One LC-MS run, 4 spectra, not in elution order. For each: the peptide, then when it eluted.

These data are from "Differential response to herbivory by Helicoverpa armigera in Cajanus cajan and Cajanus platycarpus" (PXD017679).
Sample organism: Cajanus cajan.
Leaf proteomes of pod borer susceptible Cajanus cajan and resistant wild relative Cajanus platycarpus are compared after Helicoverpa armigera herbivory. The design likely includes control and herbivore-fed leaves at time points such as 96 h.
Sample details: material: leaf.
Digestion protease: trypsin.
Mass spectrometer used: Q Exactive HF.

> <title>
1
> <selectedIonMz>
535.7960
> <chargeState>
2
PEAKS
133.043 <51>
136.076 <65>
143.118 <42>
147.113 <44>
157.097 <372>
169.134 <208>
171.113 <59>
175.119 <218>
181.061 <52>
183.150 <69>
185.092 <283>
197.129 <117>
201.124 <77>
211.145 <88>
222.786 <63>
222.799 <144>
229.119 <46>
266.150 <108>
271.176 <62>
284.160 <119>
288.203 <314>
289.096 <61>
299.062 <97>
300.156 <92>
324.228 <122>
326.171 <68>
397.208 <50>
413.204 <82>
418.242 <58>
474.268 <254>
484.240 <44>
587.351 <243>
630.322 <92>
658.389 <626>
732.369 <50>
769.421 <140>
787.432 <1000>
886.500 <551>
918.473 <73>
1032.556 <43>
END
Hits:
1. SPVEALGEIR (almost certain, 99%)
Explained peaks: 175.119: y1; 288.203: y2; 474.268: y4; 587.351: y5; 658.389: y6; 787.432: y7; 886.500: y8; 185.092: b2; 284.160: b3; 413.204: b4; 484.240: b5; 271.176: y2-17; 769.421: y7-18; 266.150: b3-18; 157.097: a2; 143.118: LG-28 internal; 169.134: PV-28 internal; 171.113: LG internal; 197.129: PV internal; 201.124: VE-28 internal; 229.119: VE internal; 300.156: VEA internal; 326.171: PVE internal; 397.208: PVEA internal
Recorded at 61.2 min

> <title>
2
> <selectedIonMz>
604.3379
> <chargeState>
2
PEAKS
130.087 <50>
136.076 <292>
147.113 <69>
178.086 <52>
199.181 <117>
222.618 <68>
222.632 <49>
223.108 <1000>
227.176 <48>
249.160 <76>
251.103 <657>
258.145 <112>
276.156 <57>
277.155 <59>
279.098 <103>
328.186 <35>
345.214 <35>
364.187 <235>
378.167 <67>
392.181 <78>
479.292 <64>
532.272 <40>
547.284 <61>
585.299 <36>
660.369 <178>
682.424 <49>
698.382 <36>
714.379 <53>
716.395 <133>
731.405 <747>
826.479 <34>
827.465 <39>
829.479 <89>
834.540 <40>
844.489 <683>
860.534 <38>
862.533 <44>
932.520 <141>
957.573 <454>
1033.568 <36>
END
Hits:
1. SYLIAIRDEK (almost certain, 99%)
Explained peaks: 147.113: y1; 276.156: y2; 547.284: y4; 660.369: y5; 731.405: y6; 844.489: y7; 957.573: y8; 479.292: y8(2+); 251.103: b2; 364.187: b3; 932.520: b8; 130.087: y1-17; 258.145: y2-18; 714.379: y6-17; 826.479: y7-18; 827.465: y7-17; 223.108: a2; 199.181: LI-28 internal; 227.176: LI internal; 249.160: YL-28 internal; 277.155: YL internal; 136.076: immonium Y
Recorded at 54.1 min

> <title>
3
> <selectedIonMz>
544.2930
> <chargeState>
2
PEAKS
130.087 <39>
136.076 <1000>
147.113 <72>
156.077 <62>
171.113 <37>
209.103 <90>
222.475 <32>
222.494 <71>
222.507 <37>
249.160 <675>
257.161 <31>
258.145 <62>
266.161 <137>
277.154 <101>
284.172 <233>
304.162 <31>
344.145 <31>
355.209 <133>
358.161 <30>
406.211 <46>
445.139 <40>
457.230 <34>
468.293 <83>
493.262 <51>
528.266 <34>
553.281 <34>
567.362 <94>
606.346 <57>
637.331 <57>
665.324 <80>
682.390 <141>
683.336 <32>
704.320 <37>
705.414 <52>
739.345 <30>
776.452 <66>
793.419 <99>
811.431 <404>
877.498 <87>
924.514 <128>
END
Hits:
1. YLEDVLAHK (almost certain, 99%)
Explained peaks: 147.113: y1; 284.172: y2; 355.209: y3; 468.293: y4; 567.362: y5; 682.390: y6; 811.431: y7; 924.514: y8; 277.154: b2; 130.087: y1-17; 266.161: y2-18; 793.419: y7-18; 249.160: a2; 209.103: AH internal; 344.145: EDV internal; 358.161: LED internal; 457.230: LEDV internal; 136.076: immonium Y
Probable co-eluting peptide: LPTAVLSTSAK (2+), giving 493.262: y5; 606.346: y6; 705.414: y7; 776.452: y8; 877.498: y9
Recorded at 53.9 min

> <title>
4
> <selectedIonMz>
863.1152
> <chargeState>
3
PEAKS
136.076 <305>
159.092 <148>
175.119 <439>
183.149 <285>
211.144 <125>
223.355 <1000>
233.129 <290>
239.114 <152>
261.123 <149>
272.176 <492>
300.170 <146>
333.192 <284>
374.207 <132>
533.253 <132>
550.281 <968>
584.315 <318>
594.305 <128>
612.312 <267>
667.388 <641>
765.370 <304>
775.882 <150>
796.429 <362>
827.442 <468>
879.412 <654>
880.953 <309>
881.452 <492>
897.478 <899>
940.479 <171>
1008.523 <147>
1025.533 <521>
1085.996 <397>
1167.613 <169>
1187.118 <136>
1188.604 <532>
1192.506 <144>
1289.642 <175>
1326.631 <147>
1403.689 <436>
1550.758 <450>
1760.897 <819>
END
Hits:
1. KSPYLTHPIFNTYQTEHELLR (almost certain, 99%)
Explained peaks: 175.119: y1; 667.388: y5; 796.429: y6; 897.478: y7; 1025.533: y8; 1188.604: y9; 1289.642: y10; 1403.689: y11; 1550.758: y12; 775.882: y12(2+); 1760.897: y14; 880.953: y14(2+); 827.442: b7; 940.479: y15-18(2+); 1167.613: b10-17; 584.315: b10-17(2+); 183.149: PI-28 internal; 211.144: PI internal; 233.129: PY-28 internal; 239.114: TH internal; 261.123: PY internal; 374.207: PYL internal; 612.312: PYLTH internal; 136.076: immonium Y; 881.452: y14(2+) iso1
Recorded at 69.8 min